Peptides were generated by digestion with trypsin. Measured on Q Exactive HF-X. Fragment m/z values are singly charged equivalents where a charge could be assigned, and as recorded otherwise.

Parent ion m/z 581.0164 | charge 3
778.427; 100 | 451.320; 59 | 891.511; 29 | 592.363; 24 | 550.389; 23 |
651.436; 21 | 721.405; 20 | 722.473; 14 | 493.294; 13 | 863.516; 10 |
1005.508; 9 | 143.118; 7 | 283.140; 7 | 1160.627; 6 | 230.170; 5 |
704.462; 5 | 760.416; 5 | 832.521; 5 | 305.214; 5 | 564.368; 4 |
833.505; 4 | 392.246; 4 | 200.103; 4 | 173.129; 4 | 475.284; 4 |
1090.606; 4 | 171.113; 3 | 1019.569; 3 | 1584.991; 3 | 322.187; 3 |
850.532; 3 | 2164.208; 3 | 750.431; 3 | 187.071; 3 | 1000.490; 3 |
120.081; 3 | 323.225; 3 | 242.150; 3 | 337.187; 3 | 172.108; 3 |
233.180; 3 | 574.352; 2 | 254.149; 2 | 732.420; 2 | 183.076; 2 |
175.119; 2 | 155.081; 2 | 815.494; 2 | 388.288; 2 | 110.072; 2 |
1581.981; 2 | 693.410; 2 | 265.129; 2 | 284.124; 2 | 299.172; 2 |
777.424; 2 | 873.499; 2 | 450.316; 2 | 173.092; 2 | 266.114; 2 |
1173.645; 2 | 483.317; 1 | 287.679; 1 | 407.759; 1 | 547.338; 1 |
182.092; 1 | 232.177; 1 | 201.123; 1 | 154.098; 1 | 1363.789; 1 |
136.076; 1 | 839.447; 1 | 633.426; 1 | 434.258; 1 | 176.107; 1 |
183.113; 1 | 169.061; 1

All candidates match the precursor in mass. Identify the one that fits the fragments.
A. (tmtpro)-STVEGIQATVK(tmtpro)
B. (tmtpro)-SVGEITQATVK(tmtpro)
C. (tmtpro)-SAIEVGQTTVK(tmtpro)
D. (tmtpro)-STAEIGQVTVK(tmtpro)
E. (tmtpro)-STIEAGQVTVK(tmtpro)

Option: A; peptide: (tmtpro)-STVEGIQATVK(tmtpro).

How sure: high
Ions assigned: 143.118 = int. GI-CO, 155.081 = int. AT-H2O, 169.061 = int. EG-H2O, 171.113 = int. GI, 172.108 = int. QA-CO, 173.092 = int. AT, 173.129 = int. TV-CO, 183.113 = int. TV-H2O, 187.071 = int. EG, 200.103 = int. QA, 201.123 = int. TV, 242.150 = int. IQ, 299.172 = int. GIQ, 305.214 = tag ion, 392.246 = b1, 451.320 = y1, 475.284 = b2-H2O, 493.294 = b2, 550.389 = y2, 564.368 = a3, 574.352 = b3-H2O, 592.363 = b3, 633.426 = y3-H2O, 651.436 = y3, 693.410 = a4, 704.462 = y4-H2O, 721.405 = b4, 722.473 = y4, 750.431 = a5, 760.416 = b5-H2O, 778.427 = b5, 832.521 = y5-H2O, 833.505 = y5-NH3, 850.532 = y5, 863.516 = a6, 873.499 = b6-H2O, 891.511 = b6, 1019.569 = b7, 1090.606 = b8, 1173.645 = b9-H2O